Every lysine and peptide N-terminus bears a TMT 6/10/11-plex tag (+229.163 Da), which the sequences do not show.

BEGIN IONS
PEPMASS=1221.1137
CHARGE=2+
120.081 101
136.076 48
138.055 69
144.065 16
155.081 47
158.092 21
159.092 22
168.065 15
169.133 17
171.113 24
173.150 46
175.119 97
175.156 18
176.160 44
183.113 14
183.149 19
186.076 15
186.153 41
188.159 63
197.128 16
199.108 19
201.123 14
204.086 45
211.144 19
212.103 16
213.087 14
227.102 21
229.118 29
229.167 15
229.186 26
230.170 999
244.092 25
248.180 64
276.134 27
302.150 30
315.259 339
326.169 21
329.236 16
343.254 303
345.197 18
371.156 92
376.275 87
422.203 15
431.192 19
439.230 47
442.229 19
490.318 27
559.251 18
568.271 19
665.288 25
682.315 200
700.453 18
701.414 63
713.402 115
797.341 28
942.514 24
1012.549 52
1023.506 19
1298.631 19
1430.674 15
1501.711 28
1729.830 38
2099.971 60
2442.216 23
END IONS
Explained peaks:
mz,ion
175.119,y1 +R
439.230,y3 +YT
568.271,y4 +E
682.315,y5 +N
797.341,y6 +D
1023.506,y8 +LL
1298.631,y10 +FQ
343.254,b1 +L
713.402,b5
1012.549,b8 +VEA
158.092,y1-17
422.203,y3-17
665.288,y5-17
315.259,a1
371.156,internal PTGD
431.192,internal VEAM
120.081,Imm-F
136.076,Imm-Y
230.170,tag ion
Rank 1: LPTGDVEAMFQLLDNEYTR
Match probability: 0.99
Chemical formula: C105[13C]4H170N25[15N]O35S
Error: -0.8 ppm
Share of listed intensity explained: 66%
Bonds covered: 10 of 18
Measured neutral mass: 2440.213 Da
Order taken from the database: P2-D5, V6-A8, F10-Q11, Y17-T18

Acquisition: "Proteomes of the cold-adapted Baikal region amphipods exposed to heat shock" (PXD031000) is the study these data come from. Digestion protease: trypsin. What were the spectra measured on? Q Exactive. Fragments with a clear isotope pattern were recalculated as singly charged ions.